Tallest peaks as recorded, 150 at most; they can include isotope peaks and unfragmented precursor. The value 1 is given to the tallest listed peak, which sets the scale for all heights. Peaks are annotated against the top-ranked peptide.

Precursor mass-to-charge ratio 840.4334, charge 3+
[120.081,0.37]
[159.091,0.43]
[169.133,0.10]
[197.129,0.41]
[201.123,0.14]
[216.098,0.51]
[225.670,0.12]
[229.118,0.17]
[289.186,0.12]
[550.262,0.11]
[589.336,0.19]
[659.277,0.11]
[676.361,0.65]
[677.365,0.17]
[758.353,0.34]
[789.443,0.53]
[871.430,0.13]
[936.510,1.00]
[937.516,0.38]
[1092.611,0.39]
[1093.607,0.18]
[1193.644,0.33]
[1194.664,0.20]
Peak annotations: imm F (120.08) | imm W (159.09) | y2-17 (201.12) | b2 (216.10) | int EV (229.12) | y3 (289.19) | y6 (589.34) | b5 (659.28) | y7 (676.36) | y7 13C (677.37) | b6 (758.35) | y8 (789.44) | b7 (871.43) | y9 (936.51) | y9 13C (937.52) | y11 (1092.61) | y11 13C (1093.61) | y12 (1193.64)
Assignment: SQWQEVIDLNLTGVFLSTQAAAK
Chance of being right: 90%
Modified residues: none; Elemental formula: C113H179N29O36; Theoretical neutral mass: 2518.3068 Da; Error: -11.3 ppm; Backbone bonds with an ion: 11 of 22; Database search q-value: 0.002; Protein: 3-oxoacyl-[acyl-carrier-protein] reductase (LOC101255205, A0A3Q7H1Q5); Organism: Solanum lycopersicum; Residues the ladder does not order: S1-Q2, W3-E5, D8-L11, G13-V14, T18-A20, A21-K23

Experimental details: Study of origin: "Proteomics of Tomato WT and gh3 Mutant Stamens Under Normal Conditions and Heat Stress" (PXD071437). Organism: Solanum lycopersicum. The sample: strain: Micro-Tom; material: stamens from 10 mm floral buds. Digestion was done with trypsin. The instrument used was Q Exactive.